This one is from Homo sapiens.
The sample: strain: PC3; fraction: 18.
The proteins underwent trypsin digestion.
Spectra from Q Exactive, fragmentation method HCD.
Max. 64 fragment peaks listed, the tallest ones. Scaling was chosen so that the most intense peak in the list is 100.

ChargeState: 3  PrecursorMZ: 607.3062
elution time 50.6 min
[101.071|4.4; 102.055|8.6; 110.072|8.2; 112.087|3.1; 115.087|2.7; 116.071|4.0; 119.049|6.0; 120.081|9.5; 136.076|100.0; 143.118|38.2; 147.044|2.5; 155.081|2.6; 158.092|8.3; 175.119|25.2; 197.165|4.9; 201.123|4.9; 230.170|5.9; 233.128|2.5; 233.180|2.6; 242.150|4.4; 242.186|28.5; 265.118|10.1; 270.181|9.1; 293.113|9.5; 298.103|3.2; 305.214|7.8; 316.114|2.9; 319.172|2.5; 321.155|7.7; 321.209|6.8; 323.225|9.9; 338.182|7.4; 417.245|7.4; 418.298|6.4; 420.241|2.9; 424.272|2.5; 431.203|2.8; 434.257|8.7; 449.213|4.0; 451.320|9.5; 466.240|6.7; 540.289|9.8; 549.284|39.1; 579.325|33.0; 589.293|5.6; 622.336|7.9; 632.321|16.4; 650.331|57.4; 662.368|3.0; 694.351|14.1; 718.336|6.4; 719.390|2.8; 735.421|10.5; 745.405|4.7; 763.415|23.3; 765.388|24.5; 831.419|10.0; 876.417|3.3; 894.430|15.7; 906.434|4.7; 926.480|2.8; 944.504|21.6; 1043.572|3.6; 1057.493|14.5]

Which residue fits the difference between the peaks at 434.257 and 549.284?
The peaks are 115.027 apart, matching aspartate (D) with residue mass 115.027.

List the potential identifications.
(tmtpro)-EDTIYEADLQYR, very high, 99%

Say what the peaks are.
175.119 = y1+; 338.182 = y2+; 466.240 = y3+; 579.325 = y4+; 694.351 = y5+; 765.388 = y6+; 894.430 = y7+; 1057.493 = y8+; 434.257 = b1+; 549.284 = b2+; 650.331 = b3+; 763.415 = b4+; 926.480 = b5+; 158.092 = y1-NH3+; 321.155 = y2-NH3+; 449.213 = y3-NH3+; 876.417 = y7-H2O+; 632.321 = b3-H2O+; 745.405 = b4-H2O+; 622.336 = a3+; 735.421 = a4+; 242.150 = int. LQ; 265.118 = int. YE-CO; 293.113 = int. YE; 298.103 = int. EAD-H2O; 316.114 = int. EAD; 101.071 = imm(Q); 102.055 = imm(E); 112.087 = imm(R-NH3); 136.076 = imm(Y); 305.214 = tag ion

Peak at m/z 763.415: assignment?
That peak, m/z 763.415, is b4+: the first 4 residues (EDTI), charge 1+.

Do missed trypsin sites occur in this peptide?
It has none.